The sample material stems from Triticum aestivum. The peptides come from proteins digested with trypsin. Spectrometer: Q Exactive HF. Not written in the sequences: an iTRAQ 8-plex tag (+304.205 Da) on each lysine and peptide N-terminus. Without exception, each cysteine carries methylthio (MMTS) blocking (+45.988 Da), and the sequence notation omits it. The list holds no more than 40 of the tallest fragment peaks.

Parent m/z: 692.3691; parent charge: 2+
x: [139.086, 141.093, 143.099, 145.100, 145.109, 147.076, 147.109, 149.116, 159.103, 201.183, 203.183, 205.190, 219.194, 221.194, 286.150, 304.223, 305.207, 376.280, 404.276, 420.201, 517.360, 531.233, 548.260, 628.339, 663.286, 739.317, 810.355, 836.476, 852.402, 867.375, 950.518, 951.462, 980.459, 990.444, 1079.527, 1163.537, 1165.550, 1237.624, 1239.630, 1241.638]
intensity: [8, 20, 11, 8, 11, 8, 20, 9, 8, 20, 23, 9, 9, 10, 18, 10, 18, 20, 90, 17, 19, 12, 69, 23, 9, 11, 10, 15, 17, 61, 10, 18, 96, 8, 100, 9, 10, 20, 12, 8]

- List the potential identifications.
  VIGFDNMRQ
Certainty: 99%

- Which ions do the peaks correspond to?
  y1+ at 147.076; y4+ at 548.260; y5+ at 663.286; y6+ at 810.355; y7+ at 867.375; y8+ at 980.459; b1+ at 404.276; b2+ at 517.360; b5+ at 836.476; b6+ at 950.518; y2-NH3+ at 286.150; y4-NH3+ at 531.233; a1+ at 376.280

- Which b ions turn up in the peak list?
  b1, b2, b5 and b6.